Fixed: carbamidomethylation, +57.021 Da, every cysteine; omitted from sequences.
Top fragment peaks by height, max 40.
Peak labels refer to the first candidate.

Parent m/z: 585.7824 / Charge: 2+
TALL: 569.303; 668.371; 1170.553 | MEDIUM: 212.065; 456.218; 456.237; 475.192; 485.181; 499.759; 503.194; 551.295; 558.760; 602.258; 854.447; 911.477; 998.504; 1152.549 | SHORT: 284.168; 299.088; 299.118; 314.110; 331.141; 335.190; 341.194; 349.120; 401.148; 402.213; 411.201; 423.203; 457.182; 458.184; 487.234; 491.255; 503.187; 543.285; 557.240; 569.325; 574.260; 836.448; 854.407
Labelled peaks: y2 +HK (284.168), y3 +G (341.194), y4 +N(deam) (456.218), y5 +L (569.303), y6 +V (668.371), y7 +W (854.447), y8 +G (911.477), y8++ (456.237), y9 +S (998.504), y9++ (499.759), b5 (503.187), b6 +V (602.258), b5-H2O (485.181), a5 (475.192), a6 (574.260), p (1170.553), int(SGW) (331.141)
Ranked matches:
1. DGSGWVLN(deam)GHK | confident, 98%
Modifications: deamidation on N8
Elemental formula: C51H75N15O17
Bond coverage: 8 of 10
Protein match: Acyl-CoA dehydrogenase, short-chain specific (CCNA_01369, A0A0H3C7X5)
Location: 144-154
Protein's organism: Caulobacter vibrioides
Neutral mass: 1169.550 Da

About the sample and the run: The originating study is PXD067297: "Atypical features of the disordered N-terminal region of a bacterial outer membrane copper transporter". Sample: Caulobacter vibrioides NA1000. Sample conditions: strain: NA1000; medium: PYE. Digestion was done with trypsin. The experiment used timsTOF Pro as its mass spectrometer.